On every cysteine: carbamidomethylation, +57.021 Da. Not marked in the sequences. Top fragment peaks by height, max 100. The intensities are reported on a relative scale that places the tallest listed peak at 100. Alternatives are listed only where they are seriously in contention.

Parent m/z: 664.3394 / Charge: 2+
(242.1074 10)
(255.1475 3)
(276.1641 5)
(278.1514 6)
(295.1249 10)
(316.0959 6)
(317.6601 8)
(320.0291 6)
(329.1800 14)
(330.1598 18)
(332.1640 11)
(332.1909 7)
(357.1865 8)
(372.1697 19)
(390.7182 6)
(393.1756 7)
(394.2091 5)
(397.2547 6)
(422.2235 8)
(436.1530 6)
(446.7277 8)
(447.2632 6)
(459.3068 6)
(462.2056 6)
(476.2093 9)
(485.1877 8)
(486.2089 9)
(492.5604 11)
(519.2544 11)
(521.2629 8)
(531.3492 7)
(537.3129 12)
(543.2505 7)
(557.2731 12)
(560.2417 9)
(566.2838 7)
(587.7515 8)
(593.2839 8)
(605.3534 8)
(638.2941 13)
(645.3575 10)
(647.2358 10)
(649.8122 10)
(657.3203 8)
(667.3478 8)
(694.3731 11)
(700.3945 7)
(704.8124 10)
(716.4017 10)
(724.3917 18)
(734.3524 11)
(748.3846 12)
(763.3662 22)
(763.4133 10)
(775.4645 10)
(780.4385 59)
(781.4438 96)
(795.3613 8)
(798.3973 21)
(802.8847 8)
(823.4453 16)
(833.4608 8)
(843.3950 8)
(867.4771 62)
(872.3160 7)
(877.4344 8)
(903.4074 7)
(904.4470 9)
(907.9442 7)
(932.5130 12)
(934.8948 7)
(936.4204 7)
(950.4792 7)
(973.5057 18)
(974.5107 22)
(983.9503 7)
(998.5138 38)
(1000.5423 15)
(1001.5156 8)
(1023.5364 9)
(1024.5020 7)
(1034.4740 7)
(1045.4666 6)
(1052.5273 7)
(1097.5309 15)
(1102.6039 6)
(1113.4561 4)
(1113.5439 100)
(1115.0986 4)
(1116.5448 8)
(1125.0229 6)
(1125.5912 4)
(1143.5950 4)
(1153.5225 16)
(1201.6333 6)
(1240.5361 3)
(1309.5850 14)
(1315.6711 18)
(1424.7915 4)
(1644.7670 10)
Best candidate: TIDMSPFLFTR (confident, 99%)
Chemical formula: C61H94N14O17S; Theoretical neutral mass: 1326.6642 Da; Precursor mass error: +0.0 ppm; Neutral mass: 1326.664 Da; Residues whose order the peaks leave open: T1-I2, P6-F9, T10-R11
Annotated peaks: [(276.1641, "y2"), (330.1598, "b3"), (390.7182, "y6(2+)"), (557.2731, "y9(2+)"), (763.4133, "y6-NH3"), (780.4385, "y6"), (867.4771, "y7"), (998.5138, "y8"), (1052.5273, "b9"), (1113.5439, "y9")]

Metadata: Organism(s): Mus musculus. Sample details: material: sperm from caudal epididymis; time: 8 weeks old; multiplexed genotypes: Tmem232 knockout and wild type. The proteins had been digested by trypsin. Instrument | timsTOF Pro. Fragments with a clear isotope pattern were recalculated as singly charged ions.